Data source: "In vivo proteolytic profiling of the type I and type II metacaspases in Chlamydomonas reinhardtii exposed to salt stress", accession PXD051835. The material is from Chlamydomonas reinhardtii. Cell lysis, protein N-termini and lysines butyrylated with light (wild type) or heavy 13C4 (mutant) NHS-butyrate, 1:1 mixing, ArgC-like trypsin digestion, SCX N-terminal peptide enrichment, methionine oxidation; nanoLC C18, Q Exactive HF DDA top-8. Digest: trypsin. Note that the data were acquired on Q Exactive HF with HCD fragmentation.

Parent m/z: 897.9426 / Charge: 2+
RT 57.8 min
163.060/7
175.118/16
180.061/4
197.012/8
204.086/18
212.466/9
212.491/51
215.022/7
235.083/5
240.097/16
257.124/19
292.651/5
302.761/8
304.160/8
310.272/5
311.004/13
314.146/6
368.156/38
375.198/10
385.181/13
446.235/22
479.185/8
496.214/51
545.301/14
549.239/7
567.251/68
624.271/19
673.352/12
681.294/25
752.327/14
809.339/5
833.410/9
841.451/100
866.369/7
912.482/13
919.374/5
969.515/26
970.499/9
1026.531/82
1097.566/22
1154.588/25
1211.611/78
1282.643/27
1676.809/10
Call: QQQQAGGAGGAPAGAVAAER
Certainty: 99%
Modified residues: none
Mass error: -3.5 ppm
Matched intensity: 78%
Bond coverage: 15 of 19
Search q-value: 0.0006
Protein: RRM domain-containing protein (CHLRE_09g398030v5, A0A2K3DEQ3)
Measured neutral mass: 1793.871 Da
Residues the ladder does not order: P12-A15
Fragment annotation: 841.45 y9 | 1026.53 y12 | 1211.61 y15 | 567.25 b5-17 | 496.21 b4-17 | 368.16 b3-17 | 1282.64 y16 | 969.52 y11 | 1154.59 y14 | 681.29 b7-17 | 1097.57 y13 | 446.24 y4 | 257.12 b2 | 624.27 b6-17 | 240.10 b2-17 | 175.12 y1 | 752.33 b8-17 | 545.30 y5 | 385.18 b3 | 912.48 y10 | 375.20 y3 | 304.16 y2 | 866.37 b10-17 | 314.15 int QAGG